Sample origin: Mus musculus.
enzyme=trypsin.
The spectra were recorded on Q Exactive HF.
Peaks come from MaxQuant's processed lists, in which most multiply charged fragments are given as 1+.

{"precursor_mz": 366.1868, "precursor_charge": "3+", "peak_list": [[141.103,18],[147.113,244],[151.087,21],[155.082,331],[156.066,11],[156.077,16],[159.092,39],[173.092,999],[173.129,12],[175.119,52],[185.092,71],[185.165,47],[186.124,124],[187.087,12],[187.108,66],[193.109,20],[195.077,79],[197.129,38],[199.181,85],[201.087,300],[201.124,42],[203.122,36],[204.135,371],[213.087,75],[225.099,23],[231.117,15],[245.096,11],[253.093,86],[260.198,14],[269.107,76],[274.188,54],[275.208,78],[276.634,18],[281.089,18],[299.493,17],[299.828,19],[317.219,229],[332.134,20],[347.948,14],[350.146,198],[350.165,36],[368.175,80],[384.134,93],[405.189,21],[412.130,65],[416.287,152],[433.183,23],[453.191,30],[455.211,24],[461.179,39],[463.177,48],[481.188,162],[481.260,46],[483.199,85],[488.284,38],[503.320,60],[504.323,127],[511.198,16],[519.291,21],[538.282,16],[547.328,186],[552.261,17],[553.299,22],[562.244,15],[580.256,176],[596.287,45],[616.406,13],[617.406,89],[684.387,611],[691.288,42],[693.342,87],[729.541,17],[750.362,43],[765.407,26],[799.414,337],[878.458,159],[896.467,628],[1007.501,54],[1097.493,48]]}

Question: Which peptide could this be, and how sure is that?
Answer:
1. AEPDHMVLGK	99%

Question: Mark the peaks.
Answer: 147.11 is y1; 204.14 is y2; 317.22 is y3; 416.29 is y4; 547.33 is y5; 684.39 is y6; 799.41 is y7; 896.47 is y8; 299.49 is y8+++; 201.09 is b2; 186.12 is y2-H2O; 187.11 is y2-NH3; 878.46 is y8-H2O; 1007.50 is y9-H2O; 332.13 is b6-H2O++; 173.09 is a2; 185.09 is PD-CO internal; 203.12 is MV-CO internal; 213.09 is PD internal; 225.10 is DH-CO internal; 231.12 is MV internal; 253.09 is DH internal; 269.11 is HM internal; 350.15 is PDH internal; 368.18 is HMV internal; 384.13 is DHM internal; 481.19 is PDHM internal; 481.26 is HMVL internal; 483.20 is DHMV internal; 580.26 is PDHMV internal; 693.34 is PDHMVL internal; 299.83 is y8+++ isotope